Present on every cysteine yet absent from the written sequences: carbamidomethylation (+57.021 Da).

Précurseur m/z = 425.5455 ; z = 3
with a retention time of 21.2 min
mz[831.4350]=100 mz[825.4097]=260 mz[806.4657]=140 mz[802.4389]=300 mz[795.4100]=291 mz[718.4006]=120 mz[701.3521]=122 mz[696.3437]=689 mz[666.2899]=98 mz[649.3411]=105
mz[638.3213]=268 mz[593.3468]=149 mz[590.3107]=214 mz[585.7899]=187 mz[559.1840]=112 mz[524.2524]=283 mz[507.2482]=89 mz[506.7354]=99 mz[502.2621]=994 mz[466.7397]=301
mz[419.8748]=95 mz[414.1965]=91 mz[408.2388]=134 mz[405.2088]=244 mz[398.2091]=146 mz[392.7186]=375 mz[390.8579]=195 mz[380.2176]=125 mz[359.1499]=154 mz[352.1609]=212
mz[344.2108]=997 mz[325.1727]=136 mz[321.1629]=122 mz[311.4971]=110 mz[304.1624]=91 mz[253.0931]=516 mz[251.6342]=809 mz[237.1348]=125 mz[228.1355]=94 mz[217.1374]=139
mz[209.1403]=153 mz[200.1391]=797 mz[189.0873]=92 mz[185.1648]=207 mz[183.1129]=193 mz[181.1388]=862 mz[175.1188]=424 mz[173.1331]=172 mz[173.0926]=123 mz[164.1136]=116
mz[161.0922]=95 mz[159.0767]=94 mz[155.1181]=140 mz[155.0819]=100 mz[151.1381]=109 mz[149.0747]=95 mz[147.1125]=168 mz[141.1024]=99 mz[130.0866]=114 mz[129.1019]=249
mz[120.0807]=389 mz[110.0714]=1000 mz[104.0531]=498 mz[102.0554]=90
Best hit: NLDHVGHPTER [99%]
Modifications: none; Chemical formula: C53H83N19O18; Theoretical neutral mass: 1273.6163 Da; Precursor error: -1.3 ppm; Matched intensity: 41%; Taxon: Homo sapiens
Peak labels: y1 = 175.1188; y2 = 304.1624; y3 = 405.2088; y4 = 502.2621; y4(2+) = 251.6342; y6 = 696.3437; y7 = 795.4100; y7(2+) = 398.2091; y8(2+) = 466.7397; y8(3+) = 311.4971; y9(2+) = 524.2524; b2 = 228.1355; a2 = 200.1391; p-NH3(3+) = 419.8748; int DHV = 352.1609; immonium E = 102.0554; immonium H = 110.0714

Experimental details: The sample derives from Homo sapiens. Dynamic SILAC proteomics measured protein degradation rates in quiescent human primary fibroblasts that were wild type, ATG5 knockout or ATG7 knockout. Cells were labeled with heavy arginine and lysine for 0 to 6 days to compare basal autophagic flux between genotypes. Sample conditions: strain: HCA2-hTert; material: primary fibroblasts; genotype: ATG5 knockout; treatment: heavy SILAC labeling (13C6 Arg, 13C6 Lys); time: 4 days of labeling; medium: SILAC MEM with 15% dialyzed FBS; setting: confluent quiescent culture; fraction: 2. Fragmentation | HCD.